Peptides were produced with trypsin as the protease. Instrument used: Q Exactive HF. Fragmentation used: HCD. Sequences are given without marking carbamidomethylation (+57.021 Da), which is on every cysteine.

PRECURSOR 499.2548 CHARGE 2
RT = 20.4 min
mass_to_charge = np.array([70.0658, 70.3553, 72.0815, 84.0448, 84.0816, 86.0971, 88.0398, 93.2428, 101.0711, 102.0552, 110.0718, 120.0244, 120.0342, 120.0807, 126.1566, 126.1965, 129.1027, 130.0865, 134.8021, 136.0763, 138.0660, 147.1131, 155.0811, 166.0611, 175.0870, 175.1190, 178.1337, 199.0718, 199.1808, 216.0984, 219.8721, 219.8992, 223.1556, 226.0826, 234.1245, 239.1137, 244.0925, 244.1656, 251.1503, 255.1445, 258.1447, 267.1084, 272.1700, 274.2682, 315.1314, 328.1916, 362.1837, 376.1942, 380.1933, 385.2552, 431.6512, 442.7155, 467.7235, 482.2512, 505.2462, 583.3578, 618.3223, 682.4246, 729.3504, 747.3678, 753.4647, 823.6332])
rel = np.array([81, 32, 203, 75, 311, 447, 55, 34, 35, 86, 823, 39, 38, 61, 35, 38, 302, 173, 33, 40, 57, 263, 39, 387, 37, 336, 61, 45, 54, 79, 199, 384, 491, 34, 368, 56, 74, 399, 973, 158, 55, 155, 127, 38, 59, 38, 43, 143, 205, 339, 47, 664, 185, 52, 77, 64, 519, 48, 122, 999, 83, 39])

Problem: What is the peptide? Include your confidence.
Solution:
* LHELESNR: 99%

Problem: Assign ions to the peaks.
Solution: {"Imm-E-H2O": 84.04, "Imm-L/I": 86.10, "Imm-E": 102.06, "Imm-H": 110.07, "y1": 175.12, "a2": 223.16, "internal HE-CO": 239.11, "b2": 251.15, "internal HE": 267.11, "b3-H2O": 362.18, "y3": 376.19, "b3": 380.19, "y7++": 442.72, "y5": 618.32, "y6-H2O": 729.35, "y6": 747.37}
Apparently also in the isolation window: NEAVVHTVK [z=2] - y1 147.11, b2 244.09, b3 315.13, y5 583.36, y6 682.42, y7 753.46